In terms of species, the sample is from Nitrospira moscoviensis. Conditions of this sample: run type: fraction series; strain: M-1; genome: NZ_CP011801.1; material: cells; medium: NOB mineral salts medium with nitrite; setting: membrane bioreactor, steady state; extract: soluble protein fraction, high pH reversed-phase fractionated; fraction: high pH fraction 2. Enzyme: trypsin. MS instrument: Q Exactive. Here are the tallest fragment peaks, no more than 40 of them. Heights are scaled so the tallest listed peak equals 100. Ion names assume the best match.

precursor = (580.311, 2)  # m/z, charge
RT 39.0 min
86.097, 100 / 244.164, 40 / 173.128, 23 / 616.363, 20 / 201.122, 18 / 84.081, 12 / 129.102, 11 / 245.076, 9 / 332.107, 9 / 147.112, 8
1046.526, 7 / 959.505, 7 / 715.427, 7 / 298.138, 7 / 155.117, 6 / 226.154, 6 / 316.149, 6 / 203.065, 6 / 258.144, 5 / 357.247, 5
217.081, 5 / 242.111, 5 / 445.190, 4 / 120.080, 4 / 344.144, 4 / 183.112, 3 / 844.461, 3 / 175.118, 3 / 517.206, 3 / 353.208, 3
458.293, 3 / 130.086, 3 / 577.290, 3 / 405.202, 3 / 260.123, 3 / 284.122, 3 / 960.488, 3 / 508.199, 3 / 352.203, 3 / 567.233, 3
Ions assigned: {"y1": 147.112, "y2": 244.164, "y3": 357.247, "y4": 458.293, "y6": 616.363, "y7": 715.427, "y8": 844.461, "y9": 959.505, "y10": 1046.526, "b2": 201.122, "b3": 316.149, "b4": 445.190, "y1-H2O": 129.102, "y1-NH3": 130.086, "y2-H2O": 226.154, "b2-H2O": 183.112, "b3-H2O": 298.138, "a2": 173.128, "internal SD": 203.065, "internal DE-CO": 217.081, "internal GTT-H2O": 242.111, "internal DE": 245.076, "internal VGT": 258.144, "internal GTT": 260.123, "internal SDE": 332.107, "internal DEV": 344.144, "K-NH3 immonium": 84.081, "L/I immonium": 86.097}
Interpretation: LSDEVGTTLPK (99%)
Formula: C50H86N12O19
Theoretical neutral mass: 1158.6132 Da
Bond coverage: 9 of 10
Species: Nitrospira moscoviensis
Precursor neutral mass: 1158.607 Da